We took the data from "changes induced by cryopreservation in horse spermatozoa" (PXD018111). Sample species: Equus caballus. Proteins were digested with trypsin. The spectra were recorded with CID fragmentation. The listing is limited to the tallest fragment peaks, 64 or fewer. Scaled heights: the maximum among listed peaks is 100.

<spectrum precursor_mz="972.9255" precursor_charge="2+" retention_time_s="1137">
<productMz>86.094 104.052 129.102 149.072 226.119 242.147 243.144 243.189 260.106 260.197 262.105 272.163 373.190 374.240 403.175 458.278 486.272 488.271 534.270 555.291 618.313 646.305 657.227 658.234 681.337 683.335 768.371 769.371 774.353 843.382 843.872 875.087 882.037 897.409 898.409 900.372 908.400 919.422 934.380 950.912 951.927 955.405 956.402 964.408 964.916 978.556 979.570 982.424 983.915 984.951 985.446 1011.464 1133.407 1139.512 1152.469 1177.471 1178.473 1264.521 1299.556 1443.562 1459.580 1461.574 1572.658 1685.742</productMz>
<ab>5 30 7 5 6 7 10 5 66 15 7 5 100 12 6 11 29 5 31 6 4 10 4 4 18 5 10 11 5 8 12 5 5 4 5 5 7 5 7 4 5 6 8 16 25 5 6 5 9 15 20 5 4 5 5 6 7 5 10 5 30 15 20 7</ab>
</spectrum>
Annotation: 86.094 = imm(L/I); 104.052 = imm(M); 243.144 = int(NK); 260.106 = b2; 260.197 = y2; 373.190 = b3; 374.240 = y3; 403.175 = int(C[+57.0215]NK); 458.278 = a4; 486.272 = b4; 534.270 = y4; 618.313 = a5; 646.305 = b5; 681.337 = y5; 768.371 = y6; 843.382 = y13(2+); 897.409 = y7; 898.409 = y14-H2O(2+); 964.408 = parent-NH3(2+); 964.916 = parent-NH3(2+) 13C; 1011.464 = y8; 1139.512 = y9; 1177.471 = b9; 1178.473 = b9 13C; 1264.521 = b10; 1299.556 = y10; 1459.580 = y11; 1572.658 = y12; 1685.742 = y13
Peptide: MQIIC[+57.0215]C[+57.0215]QNESFC[+57.0215]NKI
Confidence: almost certain
Chemical formula: C79H129N23O26S4; Monoisotopic mass: 1943.8362 Da; Precursor error: +0.1 ppm; Protein: Acrosomal vesicle protein 1 (ACRV1, A0A3Q2I040); Precursor neutral mass: 1943.836 Da; Order not fixed by the main ion series: M1-Q2, K14-I15